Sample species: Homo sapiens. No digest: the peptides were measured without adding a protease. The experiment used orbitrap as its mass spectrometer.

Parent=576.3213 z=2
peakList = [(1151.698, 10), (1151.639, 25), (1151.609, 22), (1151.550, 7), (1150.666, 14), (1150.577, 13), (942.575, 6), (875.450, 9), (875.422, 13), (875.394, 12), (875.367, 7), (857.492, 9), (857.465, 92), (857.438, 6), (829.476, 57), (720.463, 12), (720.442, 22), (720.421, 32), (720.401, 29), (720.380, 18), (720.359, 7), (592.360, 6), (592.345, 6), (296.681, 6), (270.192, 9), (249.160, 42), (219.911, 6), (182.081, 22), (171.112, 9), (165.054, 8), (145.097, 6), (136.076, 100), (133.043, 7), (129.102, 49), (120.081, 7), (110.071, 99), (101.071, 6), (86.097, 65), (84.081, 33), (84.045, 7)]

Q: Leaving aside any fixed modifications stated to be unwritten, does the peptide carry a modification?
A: No modification to report.

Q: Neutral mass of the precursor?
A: Mass (neutral) 1150.628 Da, computed as (m/z − 1.00728) × 2.

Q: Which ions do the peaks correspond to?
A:
84.045 Q-NH3 immonium
86.097 L/I immonium
101.071 Q immonium
110.071 H immonium
136.076 Y immonium
182.081 y1
270.192 b2
296.681 b5++
592.360 b5
720.421 b6
829.476 a7
857.465 b7
1151.639 precursor

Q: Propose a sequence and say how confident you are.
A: RLPPQQHIY
Certainty: near certain, 99%

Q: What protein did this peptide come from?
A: E3 SUMO-protein ligase RanBP2 (RANBP2, P49792), residues 907 to 915.

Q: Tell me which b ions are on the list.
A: b2, b5, b6 and b7.